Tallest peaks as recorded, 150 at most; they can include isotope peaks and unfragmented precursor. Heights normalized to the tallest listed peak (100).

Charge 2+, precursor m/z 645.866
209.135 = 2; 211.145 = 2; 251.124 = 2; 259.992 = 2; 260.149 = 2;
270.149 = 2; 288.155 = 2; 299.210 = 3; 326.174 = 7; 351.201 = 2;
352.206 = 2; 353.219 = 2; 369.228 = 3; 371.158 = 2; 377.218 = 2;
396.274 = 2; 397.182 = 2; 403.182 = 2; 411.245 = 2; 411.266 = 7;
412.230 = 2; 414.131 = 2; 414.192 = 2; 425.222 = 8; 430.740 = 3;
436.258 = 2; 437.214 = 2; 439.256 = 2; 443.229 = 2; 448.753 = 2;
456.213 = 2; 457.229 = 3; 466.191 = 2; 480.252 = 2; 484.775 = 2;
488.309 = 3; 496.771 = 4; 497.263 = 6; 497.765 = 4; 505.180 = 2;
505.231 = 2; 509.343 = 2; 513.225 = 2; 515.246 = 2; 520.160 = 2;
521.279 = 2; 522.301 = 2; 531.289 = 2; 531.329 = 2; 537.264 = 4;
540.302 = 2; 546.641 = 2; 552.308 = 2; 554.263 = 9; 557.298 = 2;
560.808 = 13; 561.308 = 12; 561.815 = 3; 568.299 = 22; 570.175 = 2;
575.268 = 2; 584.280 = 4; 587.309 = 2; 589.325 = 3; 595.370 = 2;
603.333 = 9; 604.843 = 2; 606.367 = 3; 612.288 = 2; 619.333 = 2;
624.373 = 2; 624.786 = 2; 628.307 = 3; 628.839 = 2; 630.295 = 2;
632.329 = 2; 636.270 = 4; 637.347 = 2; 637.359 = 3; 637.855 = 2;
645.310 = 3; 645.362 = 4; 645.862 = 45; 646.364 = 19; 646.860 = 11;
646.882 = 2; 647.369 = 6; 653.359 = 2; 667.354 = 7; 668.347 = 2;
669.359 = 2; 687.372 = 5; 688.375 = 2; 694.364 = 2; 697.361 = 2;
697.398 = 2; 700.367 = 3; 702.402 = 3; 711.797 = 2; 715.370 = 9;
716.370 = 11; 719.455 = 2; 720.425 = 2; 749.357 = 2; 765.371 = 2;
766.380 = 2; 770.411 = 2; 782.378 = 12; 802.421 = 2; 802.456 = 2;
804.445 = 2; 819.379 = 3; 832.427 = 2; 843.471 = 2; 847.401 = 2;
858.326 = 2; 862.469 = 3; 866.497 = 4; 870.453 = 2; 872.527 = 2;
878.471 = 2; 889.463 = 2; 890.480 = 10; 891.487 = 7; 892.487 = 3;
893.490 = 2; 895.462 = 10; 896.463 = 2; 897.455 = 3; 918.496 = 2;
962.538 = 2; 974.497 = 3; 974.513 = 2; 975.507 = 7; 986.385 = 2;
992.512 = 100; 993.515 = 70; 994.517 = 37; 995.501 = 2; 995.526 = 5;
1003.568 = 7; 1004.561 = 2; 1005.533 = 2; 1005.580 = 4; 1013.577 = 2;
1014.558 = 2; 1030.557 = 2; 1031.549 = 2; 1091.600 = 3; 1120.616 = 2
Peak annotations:
y8: 992.512
y8+i: 993.515
precursor(2+): 645.862
y8+2i: 994.517
internal PLDIE: 568.299
precursor(2+)+i: 646.364
y9(2+): 560.808
y9(2+)+i: 561.308
y6: 782.378
precursor(2+)+2i: 646.860
y7: 895.462
y4: 554.263
internal PLDIEF: 715.370
y3: 425.222
internal PLD: 326.174
y5: 667.354
y8+3i: 995.526
b8: 866.497
b3: 299.210
y8-H2O: 974.497
y9(2+)+2i: 561.815
b6-H2O: 606.367
b7(2+): 369.228
internal PLDI: 439.256
internal DIEF: 505.231
b5: 509.343
y7+i: 896.463
b9: 1013.577
b6: 624.373
internal PL: 211.145
y9: 1120.616
precursor-NH3(2+): 637.347
b7-H2O: 719.455
b7-NH3: 720.425
Assignment: GLKPLDIEFMK
Probability: 0.99
Alternatives: -
PTMs: none | Theoretical neutral mass: 1289.7053 Da | Explained intensity: 59% | Organism: Homo sapiens | Termini: one end was not made by the enzyme | Stretches of unproven order: G1-L2, M10-K11

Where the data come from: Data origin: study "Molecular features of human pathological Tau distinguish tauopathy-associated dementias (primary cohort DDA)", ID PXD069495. Taxonomy: Homo sapiens. Digestion: trypsin. Instrument used: timsTOF Pro.